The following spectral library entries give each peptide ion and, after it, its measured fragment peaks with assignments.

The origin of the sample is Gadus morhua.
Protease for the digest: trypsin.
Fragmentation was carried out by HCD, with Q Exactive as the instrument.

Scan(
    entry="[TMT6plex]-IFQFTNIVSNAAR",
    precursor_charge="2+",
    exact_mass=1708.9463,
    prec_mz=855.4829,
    peakList=[(110.0717, 7), (112.0873, 4, "immonium R-NH3"), (120.0811, 20, "immonium F"), (125.2130, 3), (125.2212, 6), (125.2261, 4), (125.2302, 5), (125.2417, 15), (125.2440, 5), (125.2514, 5), (125.2587, 3), (125.2619, 5), (125.2698, 3), (125.2777, 6), (125.2811, 10), (125.2833, 6), (125.2964, 3), (125.3002, 7), (125.3021, 5), (125.3191, 4), (136.0758, 7), (158.0924, 5, "y1-NH3"), (173.1496, 5), (175.1190, 22, "y1"), (176.1598, 4), (183.1493, 5), (186.1531, 4), (188.1596, 4), (197.5565, 6), (197.5645, 5), (197.5703, 3), (197.5754, 6), (197.5799, 5), (200.1395, 3), (202.0825, 3, "internal SN"), (211.1443, 4), (216.0980, 3, "internal TN"), (229.1298, 3, "y2-NH3"), (229.1671, 4), (230.1703, 100, "intact tag"), (246.1563, 3, "y2"), (248.1808, 31), (273.1194, 3, "internal SNA"), (276.1346, 5, "internal FQ"), (315.2592, 39, "a1"), (317.1933, 4, "y3"), (343.2542, 46, "b1"), (376.2757, 12), (383.2280, 3), (414.2101, 3, "y4-NH3"), (424.7471, 4), (433.7521, 3), (462.3276, 6, "a2"), (473.3288, 3), (490.3227, 25, "b2"), (500.8973, 4), (501.0368, 5), (507.3495, 4), (518.2680, 7, "y5"), (547.3163, 6), (588.3547, 3), (590.3864, 7, "a3"), (617.3373, 8, "y6"), (618.3815, 26, "b3"), (653.3859, 7), (668.3606, 7), (730.4216, 4, "y7"), (735.4241, 4), (751.3775, 3), (765.4502, 12, "b4"), (784.4264, 4), (806.4621, 5), (827.4370, 3, "y8-NH3"), (833.4683, 3), (844.4590, 7, "y8"), (846.4743, 4, "prec-H2O^2"), (846.9679, 7, "prec-NH3^2"), (848.4841, 3, "b5-H2O"), (866.4972, 6, "b5"), (945.5115, 14, "y9"), (980.5405, 26, "b6"), (986.4940, 4), (987.4954, 4), (1092.5802, 19, "y10"), (1093.6365, 9), (1192.6948, 6, "b8"), (1202.6276, 3, "y11-H2O"), (1203.6140, 4, "y11-NH3"), (1220.6371, 16, "y11"), (1323.6818, 3), (1333.4460, 3), (1349.6917, 3, "y12-H2O"), (1367.7051, 54, "y12"), (1480.7900, 12), (1534.8075, 5), (1537.8129, 4), (1551.8259, 19), (1552.8267, 38), (1554.8374, 24), (1555.8335, 29)]
)
Posterior probability: 99%

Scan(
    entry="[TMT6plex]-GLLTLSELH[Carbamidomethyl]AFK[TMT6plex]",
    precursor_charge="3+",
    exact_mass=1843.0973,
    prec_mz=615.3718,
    peakList=[(110.0715, 5, "immonium H"), (120.0809, 3, "immonium F"), (125.2159, 2), (125.2256, 4), (125.2340, 2), (125.2370, 2), (125.2397, 1), (125.2418, 1), (125.2439, 6), (125.2469, 2), (125.2553, 2), (125.2647, 2), (125.2741, 1), (125.2798, 2), (125.2816, 2), (125.2845, 5), (125.2935, 2), (125.3012, 2), (125.3041, 2), (125.3129, 1), (125.3206, 1), (125.8192, 1), (136.0755, 1), (167.0926, 2), (176.1593, 1), (188.1594, 1), (230.1700, 18, "intact tag"), (248.1804, 6), (287.1911, 2, "b1"), (308.1710, 2), (362.2050, 5), (372.2801, 2, "a2"), (376.2750, 8, "y1"), (389.1965, 7), (390.2002, 55), (394.7337, 8, "y4^2"), (400.2750, 5, "b2"), (411.2718, 1), (412.2748, 6), (451.2758, 13, "y5^2"), (474.2869, 3), (475.2895, 27), (485.3641, 1, "a3"), (489.3587, 2), (500.9049, 2), (501.0478, 2), (501.0714, 2), (501.2046, 1), (502.2812, 14), (502.3008, 3), (503.2843, 100), (506.7918, 2, "y6-H2O^2"), (513.3595, 6, "b3"), (523.3434, 7, "y2"), (559.3138, 5, "y7^2"), (572.3782, 2), (586.4119, 5), (587.3721, 3), (588.3733, 21), (594.3803, 7, "y3"), (596.3958, 2, "b4-H2O"), (609.3684, 4, "prec-H2O^3"), (611.8702, 2), (625.8680, 11, "b9^2"), (647.8902, 2), (661.3861, 1, "b10^2"), (666.3790, 2, "y9^2"), (699.4950, 1, "a5"), (720.9232, 2), (722.9197, 1, "y10^2"), (723.4225, 1, "y10^2+i"), (727.4915, 3, "b5"), (734.9200, 1, "b11^2"), (735.4205, 2, "b11^2+i"), (743.9264, 3), (788.4608, 4, "y4"), (796.5102, 3, "b6-H2O"), (799.4870, 3), (807.9733, 2), (814.5228, 3, "b6"), (834.9810, 2), (843.4913, 4), (843.9925, 8), (901.5452, 3, "y5"), (912.5696, 2), (915.5667, 1, "a7"), (925.5516, 1, "b7-H2O"), (943.5648, 5, "b7"), (1025.6519, 1), (1030.5850, 1, "y6"), (1056.6461, 1, "b8"), (1079.7112, 1), (1117.6207, 3, "y7"), (1230.6998, 1, "y8"), (1332.7478, 1), (1333.3702, 2), (1529.8468, 1), (1741.5004, 2)]
)
Posterior probability: 90%